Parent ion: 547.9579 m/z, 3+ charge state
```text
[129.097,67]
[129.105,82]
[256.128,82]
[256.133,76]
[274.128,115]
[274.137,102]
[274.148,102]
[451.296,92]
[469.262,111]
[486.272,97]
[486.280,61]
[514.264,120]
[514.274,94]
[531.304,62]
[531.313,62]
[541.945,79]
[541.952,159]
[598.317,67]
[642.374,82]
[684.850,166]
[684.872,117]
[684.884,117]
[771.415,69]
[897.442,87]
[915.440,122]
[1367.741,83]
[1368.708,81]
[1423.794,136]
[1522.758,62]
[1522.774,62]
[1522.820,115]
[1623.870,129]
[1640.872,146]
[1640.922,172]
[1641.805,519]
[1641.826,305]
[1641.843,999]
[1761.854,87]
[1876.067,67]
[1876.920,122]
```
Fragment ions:
* 274.137 = y3+ +PGT
* 514.274 = b4+
* 642.374 = b5+ +K
* 771.415 = b6+ +E
* 915.440 = b8+ +GS
* 1368.708 = b12+
* 684.872 = b12++
* 1522.820 = b14+ +PG
* 256.128 = y3-H2O+
* 897.442 = b8-H2O+
* 486.280 = a4+
* 541.952 = precursor-H2O+++
* 1641.843 = precursor+
* 486.272 = PPYK internal
What it could be:
1. RPPYKEGSPKEVPGT 90%
Intensity explained: 41%
Backbone bonds with an ion: 6 of 14
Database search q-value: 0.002
Protein match: Nuclear receptor coactivator 4 (NCOA4, Q13772)
Measured neutral mass: 1640.852 Da

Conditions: The sample under study is from Homo sapiens. Experimental condition: run type: fraction series; strain: IHW09043; material: HLA-homozygous B lymphoblastoid cells; medium: RPMI with 15% fetal bovine serum and sodium pyruvate; extract: HLA-DQ-bound peptides (SPVL3 antibody affinity eluate); fraction: RP-HPLC fraction 16. The peptides went into the measurement without being digested by a protease. Instrument of acquisition: TripleTOF 5600.